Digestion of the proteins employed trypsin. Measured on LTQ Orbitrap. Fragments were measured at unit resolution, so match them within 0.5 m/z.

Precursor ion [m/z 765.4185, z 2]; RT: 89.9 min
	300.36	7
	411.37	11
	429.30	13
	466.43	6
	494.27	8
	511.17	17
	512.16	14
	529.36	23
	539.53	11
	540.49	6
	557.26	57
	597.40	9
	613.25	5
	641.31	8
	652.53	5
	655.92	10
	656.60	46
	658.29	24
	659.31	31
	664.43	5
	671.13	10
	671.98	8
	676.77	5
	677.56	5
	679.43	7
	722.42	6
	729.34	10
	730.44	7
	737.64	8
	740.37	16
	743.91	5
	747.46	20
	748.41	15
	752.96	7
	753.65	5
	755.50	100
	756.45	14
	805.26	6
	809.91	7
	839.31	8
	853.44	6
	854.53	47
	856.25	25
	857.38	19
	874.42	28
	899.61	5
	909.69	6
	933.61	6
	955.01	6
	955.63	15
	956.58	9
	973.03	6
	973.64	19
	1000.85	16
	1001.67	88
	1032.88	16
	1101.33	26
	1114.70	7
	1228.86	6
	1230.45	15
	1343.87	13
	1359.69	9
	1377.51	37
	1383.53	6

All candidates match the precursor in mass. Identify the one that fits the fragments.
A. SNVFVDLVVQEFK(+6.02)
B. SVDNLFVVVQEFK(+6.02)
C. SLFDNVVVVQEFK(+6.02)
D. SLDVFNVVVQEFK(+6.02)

B = SVDNLFVVVQEFK(+6.02). Match counts for b and y ions: 11 for A, 18 for B, 12 for C and 12 for D.

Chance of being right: 99%
Peak annotations:
y2: 300.36
y3: 429.30
y4: 557.26
y5: 656.60
y6: 755.50
y7: 854.53
y8: 1001.67
y9: 1114.70
y10: 1228.86
y11: 1343.87
b5: 529.36
b8: 874.42
b9: 973.64
b11: 1230.45
b12: 1377.51
y3-H2O: 411.37
y6-H2O: 737.64
b5-H2O: 511.17
b6-H2O: 658.29
b6-NH3: 659.31
b9-H2O: 955.63
b12-H2O: 1359.69
a7: 747.46